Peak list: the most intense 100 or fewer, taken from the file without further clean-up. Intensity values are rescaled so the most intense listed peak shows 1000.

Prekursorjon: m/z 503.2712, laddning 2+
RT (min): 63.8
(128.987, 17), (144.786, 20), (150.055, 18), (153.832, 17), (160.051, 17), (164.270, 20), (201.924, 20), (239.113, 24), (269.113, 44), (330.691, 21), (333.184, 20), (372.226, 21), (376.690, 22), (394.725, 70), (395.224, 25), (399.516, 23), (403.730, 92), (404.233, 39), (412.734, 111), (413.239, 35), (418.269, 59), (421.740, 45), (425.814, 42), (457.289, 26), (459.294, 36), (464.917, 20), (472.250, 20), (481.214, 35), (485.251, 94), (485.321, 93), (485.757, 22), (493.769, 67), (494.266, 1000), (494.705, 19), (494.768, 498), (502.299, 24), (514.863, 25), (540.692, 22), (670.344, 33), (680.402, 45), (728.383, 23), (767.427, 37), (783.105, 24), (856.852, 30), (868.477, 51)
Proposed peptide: HTKLSLGSY (very high)
Mods: none | Chemical formula: C45H72N12O14 | Monoisotopic mass: 1004.5291 Da | Precursor error: -1.2 ppm | Intensity explained: 64% | Taxon: Homo sapiens | Observed mass: 1004.528 Da
Peaks accounted for: 269.113 -> y2, 767.427 -> y7, 868.477 -> y8, 239.113 -> b2, 680.402 -> b6, 412.734 -> b8 2+, 403.730 -> b8-H2O 2+, 494.266 -> prec-H2O 2+, 404.233 -> b8-H2O 2+ 13C, 413.239 -> b8 2+ 13C, 494.768 -> prec-H2O 2+ 13C

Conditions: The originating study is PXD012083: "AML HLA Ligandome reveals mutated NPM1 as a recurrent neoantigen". Sample origin: Homo sapiens. Experimental condition: material: peripheral blood mononuclear cells; clinical group: acute myeloid leukemia; extract: HLA-bound peptides (immunoprecipitation). Was there a digestion step? No, the peptides were measured without protease treatment. Fragmentation was carried out by CID.